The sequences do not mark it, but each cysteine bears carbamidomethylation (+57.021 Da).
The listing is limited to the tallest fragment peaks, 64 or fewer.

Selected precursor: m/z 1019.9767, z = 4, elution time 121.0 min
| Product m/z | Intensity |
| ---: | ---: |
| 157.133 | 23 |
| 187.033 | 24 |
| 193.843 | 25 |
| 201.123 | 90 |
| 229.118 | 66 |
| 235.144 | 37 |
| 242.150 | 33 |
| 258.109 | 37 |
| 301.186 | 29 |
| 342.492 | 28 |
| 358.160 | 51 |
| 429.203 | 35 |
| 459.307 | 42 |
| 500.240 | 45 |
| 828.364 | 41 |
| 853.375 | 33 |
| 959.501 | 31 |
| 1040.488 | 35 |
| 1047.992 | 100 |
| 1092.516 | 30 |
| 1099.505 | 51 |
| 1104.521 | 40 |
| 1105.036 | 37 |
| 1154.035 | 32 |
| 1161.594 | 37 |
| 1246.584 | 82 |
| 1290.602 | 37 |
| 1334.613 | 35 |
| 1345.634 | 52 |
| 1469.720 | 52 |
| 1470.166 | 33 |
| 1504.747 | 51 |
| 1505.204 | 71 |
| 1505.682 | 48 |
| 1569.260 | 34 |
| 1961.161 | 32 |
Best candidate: DLEAADAAALQAGN(deam)GEEEILPHCNLQVFTYTCDVGKR
Reliability: 0.20
Could also be: DLEAADAAALQAGNGEEEILPHCN(deam)LQVFTYTCDVGKR (prob. 0.15)
The doubt is over which residue is modified.
Interpreted peaks for the leading candidate:
  201.12 a2
  229.12 b2
  242.15 internal LQ
  258.11 internal AAD
  358.16 b3
  429.20 b4
  459.31 y4
  500.24 b5
  828.36 b9
  1047.99 y17 2+
  1099.51 y9
  1104.52 y18 2+
  1246.58 y10
  1345.63 y11

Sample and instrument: Material from Homo sapiens was analysed. Conditions of this sample: material: retinal pigment epithelium, organelle-enriched fraction; clinical group: early AMD (Minnesota Grading System stage 2). Cleavage enzyme: trypsin. The instrument in this experiment was Orbitrap Fusion Lumos.